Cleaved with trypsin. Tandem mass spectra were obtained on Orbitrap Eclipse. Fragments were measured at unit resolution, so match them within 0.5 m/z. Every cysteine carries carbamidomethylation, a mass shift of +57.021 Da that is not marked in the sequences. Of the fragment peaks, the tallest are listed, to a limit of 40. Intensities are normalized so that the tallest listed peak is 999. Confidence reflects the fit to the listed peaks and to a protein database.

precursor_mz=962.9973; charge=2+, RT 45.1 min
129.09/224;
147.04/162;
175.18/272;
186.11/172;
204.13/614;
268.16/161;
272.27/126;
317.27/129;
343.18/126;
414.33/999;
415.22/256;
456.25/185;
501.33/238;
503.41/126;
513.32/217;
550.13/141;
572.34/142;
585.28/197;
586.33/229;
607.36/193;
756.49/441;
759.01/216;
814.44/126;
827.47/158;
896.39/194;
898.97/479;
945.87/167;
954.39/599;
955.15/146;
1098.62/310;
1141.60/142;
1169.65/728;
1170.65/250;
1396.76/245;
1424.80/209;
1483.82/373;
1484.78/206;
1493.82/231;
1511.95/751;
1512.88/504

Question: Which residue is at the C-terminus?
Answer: K, that is, lysine.

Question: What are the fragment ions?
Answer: 147.04 = y(1) | 204.13 = y(2) | 317.27 = y(3) | 414.33 = y(4) | 501.33 = y(5) | 572.34 = y(6) | 756.49 = y(8) | 827.47 = y(9) | 586.33 = b(5) | 1098.62 = b(10) | 1169.65 = b(11) | 585.28 = b(11)++ | 1424.80 = b(14) | 1511.95 = b(15) | 129.09 = y(1)-H2O | 186.11 = y(2)-H2O | 1493.82 = b(15)-H2O | 1141.60 = a(11) | 1396.76 = a(14) | 1483.82 = a(15) | 954.39 = parent-H2O++ | 415.22 = y(4) isotope | 1170.65 = b(11) isotope | 1512.88 = b(15) isotope

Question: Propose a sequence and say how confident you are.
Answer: SWGVRPQSAEAPSASPLGK
P(correct): 99%
Alternatives: -

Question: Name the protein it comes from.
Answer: Protein phosphatase 2C domain-containing protein (TGME49_218590, S8FZM1), residues 347 to 365.

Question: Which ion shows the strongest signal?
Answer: The ion y(4) gives the peak at m/z 414.33; it corresponds to the last 4 residues (PLGK), charge 1+.

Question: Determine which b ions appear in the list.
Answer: b5, b10, b11, b14 and b15.

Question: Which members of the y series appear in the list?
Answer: y1, y2, y3, y4, y5, y6, y8 and y9.